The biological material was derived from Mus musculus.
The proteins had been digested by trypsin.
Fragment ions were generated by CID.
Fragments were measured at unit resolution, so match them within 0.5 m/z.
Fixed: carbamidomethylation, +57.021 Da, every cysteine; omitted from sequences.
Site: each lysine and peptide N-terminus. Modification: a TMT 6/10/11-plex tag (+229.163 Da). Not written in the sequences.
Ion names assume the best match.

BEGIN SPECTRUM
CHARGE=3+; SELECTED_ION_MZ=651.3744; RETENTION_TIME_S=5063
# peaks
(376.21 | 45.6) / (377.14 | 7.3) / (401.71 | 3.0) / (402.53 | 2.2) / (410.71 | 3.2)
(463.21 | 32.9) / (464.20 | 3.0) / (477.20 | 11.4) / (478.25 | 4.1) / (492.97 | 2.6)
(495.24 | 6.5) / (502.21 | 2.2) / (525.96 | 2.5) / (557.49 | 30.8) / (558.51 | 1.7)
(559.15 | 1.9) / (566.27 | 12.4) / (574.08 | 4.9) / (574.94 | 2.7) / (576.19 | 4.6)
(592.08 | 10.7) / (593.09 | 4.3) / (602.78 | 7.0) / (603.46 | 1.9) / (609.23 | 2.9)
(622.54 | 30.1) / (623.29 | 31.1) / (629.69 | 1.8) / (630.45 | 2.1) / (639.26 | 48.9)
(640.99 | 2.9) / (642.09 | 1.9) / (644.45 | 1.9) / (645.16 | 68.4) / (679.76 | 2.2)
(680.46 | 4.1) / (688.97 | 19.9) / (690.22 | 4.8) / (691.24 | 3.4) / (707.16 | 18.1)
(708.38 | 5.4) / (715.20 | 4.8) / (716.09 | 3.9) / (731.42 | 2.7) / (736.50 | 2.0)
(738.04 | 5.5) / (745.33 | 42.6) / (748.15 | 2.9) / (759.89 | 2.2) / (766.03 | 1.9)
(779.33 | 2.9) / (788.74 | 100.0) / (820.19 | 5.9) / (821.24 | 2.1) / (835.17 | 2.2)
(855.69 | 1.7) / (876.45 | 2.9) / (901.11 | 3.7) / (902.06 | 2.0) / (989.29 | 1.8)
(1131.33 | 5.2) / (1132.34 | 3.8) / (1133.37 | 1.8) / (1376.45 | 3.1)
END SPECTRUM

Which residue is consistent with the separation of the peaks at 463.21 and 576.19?
A difference of 112.98 is observed; it matches leucine or isoleucine (L/I), residue mass 113.08.

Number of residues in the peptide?
Length: 14 residues.

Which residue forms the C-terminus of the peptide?
Lysine (K).

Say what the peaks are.
376.21 (y1); 463.21 (y2); 576.19 (y3); 876.45 (b6); 495.24 (b7++); 602.78 (b9++); 688.97 (b11++); 745.33 (b12++); 788.74 (b13++); 566.27 (y9-NH3++); 679.76 (b11-H2O++); 645.16 (precursor-H2O+++); 377.14 (y1 iso1); 464.20 (y2 iso1)

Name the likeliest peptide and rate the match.
#1 LFVTDALQSGDISK | 0.99

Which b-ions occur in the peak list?
b6, b7, b9, b11, b12 and b13.